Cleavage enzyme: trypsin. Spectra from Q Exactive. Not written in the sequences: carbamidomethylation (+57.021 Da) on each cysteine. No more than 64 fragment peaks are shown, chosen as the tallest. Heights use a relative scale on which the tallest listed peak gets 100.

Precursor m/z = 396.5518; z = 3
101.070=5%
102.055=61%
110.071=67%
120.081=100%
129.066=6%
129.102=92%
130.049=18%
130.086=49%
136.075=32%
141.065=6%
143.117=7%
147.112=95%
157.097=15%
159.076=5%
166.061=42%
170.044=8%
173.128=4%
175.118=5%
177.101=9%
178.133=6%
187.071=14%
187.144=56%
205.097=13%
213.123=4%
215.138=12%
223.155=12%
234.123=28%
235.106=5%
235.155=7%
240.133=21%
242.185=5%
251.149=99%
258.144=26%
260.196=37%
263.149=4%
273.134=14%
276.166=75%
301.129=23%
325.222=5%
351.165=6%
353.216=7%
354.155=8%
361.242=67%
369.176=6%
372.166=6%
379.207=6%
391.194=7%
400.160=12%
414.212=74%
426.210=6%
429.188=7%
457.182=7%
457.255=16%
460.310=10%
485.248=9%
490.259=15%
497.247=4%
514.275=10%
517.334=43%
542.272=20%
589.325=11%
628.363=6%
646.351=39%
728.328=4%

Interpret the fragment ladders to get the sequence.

The neutral mass of the precursor (m/z 396.5518, 3+) is 1186.634 Da.

y-ion ladder, read starting at the C-terminus, from H2O plus a proton (19.018):
y1 147.112: +128.094 = K
y2 260.196: +113.084 = L/I
y3 361.242: +101.046 = T
y4 460.310: +99.068 = V
y5 517.334: +57.024 = G
Intact peptide (MH+) less the final y ion: 670.31 = a gap (residues unknown)

Start at 1.007 (a proton) and follow the b series from the N-terminus:
b2 251.149: +250.142 = a gap that fits H + L/I (order open)
b3 414.212: +163.063 = Y
b4 485.248: +71.036 = A
b5 542.272: +57.024 = G
b7 728.328: +186.056 = a gap that fits A + D, or E + G (order open)

Given the precursor mass, the b ion at 542.272 and the y ion at 517.334 break bonds that are 129.04 apart: E

These steps get as far as [gap 250.142]YAGEGVTLK, leaving the gaps open. Mass does not tell L from I, so L stands for either.

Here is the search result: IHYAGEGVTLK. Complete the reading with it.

250.142 = IH (calculated 250.143)
Total: 1186.635 Da calculated, 1186.634 Da from the precursor.

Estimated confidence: 0.99
Ion assignments: 147.112 is y1 | 260.196 is y2 | 361.242 is y3 | 460.310 is y4 | 517.334 is y5 | 251.149 is b2 | 414.212 is b3 | 485.248 is b4 | 542.272 is b5 | 728.328 is b7 | 129.102 is y1-H2O | 130.086 is y1-NH3 | 242.185 is y2-H2O | 628.363 is y6-H2O | 379.207 is y8-NH3^2 | 234.123 is b4-H2O^2 | 223.155 is a2 | 457.255 is a4 | 514.275 is a5 | 101.070 is internal AG-CO | 129.066 is internal AG | 157.097 is internal GV | 159.076 is internal GE-CO | 187.071 is internal GE | 187.144 is internal TL-CO | 215.138 is internal TL | 235.106 is internal YA | 240.133 is internal GVT-H2O | 258.144 is internal GVT | 273.134 is internal HY-CO | 301.129 is internal HY | 372.166 is internal HYA | 429.188 is internal HYAG | 102.055 is immonium E | 110.071 is immonium H | 136.075 is immonium Y
Probably mixed in: FGVVDTR, 2+, precursor 397.21. Ions: 175.118 is y1 | 205.097 is b2 | 276.166 is y2 | 391.194 is y3 | 490.259 is y4 | 589.325 is y5 | 646.351 is y6